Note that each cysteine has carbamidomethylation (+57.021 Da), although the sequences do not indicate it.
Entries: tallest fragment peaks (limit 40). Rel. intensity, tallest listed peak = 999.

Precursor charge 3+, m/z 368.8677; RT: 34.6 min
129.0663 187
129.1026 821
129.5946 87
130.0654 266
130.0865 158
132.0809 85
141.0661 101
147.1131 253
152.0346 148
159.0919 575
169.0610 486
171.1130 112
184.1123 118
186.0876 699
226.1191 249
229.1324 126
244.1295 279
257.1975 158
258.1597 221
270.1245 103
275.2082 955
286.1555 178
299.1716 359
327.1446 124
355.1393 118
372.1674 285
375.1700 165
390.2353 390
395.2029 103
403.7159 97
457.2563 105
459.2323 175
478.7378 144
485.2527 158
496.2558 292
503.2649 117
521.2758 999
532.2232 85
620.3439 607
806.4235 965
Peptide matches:
1. IGQWVMDKK: high, 99%
PTMs: none
Elemental formula: C50H81N13O13S
Matched intensity: 81%
Backbone bonds with an ion: 8 of 8
Organism: Homo sapiens
Observed mass: 1103.581 Da
Stretches of unproven order: none
Ion assignments:
y4 521.2758
y6 806.4235
y2 275.2082
y1-H2O 129.1026
int. GQ 186.0876
y5 620.3439
imm W 159.0919
y3 390.2353
b3 299.1716
y8²⁺ 496.2558
int. GQW 372.1674
int. DK 244.1295
y1 147.1131
int. WV-CO 258.1597
int. WV 286.1555
y7-NH3²⁺ 459.2323
int. MDK 375.1700
y1-NH3 130.0865
y2-H2O 257.1975
b4 485.2527
y4-H2O 503.2649
b2 171.1130
a4 457.2563
y6-NH3²⁺ 395.2029
y6²⁺ 403.7159
y2-NH3²⁺ 129.5946
int. WVMD 532.2232

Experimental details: Sampled organism(s): Homo sapiens. Fragmentation technique: HCD.